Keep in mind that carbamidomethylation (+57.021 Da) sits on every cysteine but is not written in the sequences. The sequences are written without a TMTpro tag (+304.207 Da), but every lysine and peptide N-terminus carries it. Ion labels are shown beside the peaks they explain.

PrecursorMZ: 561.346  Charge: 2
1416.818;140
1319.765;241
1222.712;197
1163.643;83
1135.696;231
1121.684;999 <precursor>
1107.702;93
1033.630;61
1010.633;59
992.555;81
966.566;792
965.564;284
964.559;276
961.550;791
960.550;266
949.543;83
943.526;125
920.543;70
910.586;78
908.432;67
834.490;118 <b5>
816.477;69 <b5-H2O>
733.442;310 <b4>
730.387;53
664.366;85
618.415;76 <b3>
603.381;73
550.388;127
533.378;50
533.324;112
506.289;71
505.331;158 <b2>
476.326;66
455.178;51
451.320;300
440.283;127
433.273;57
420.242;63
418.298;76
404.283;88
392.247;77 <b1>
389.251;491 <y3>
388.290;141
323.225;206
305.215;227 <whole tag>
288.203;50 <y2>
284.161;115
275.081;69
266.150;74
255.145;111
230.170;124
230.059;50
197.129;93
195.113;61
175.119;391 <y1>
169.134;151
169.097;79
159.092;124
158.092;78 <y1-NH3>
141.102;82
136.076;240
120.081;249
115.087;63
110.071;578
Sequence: SLLDTLR [confident]
Elemental formula: C43[13C]7H89N11[15N]2O15 | Monoisotopic mass: 1120.6777 Da | Bond coverage: 6 of 6 | Precursor neutral mass: 1120.677 Da | Order taken from the database: none

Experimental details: The sample derives from Rattus norvegicus. Enzyme: trypsin. These spectra were measured on Q Exactive HF.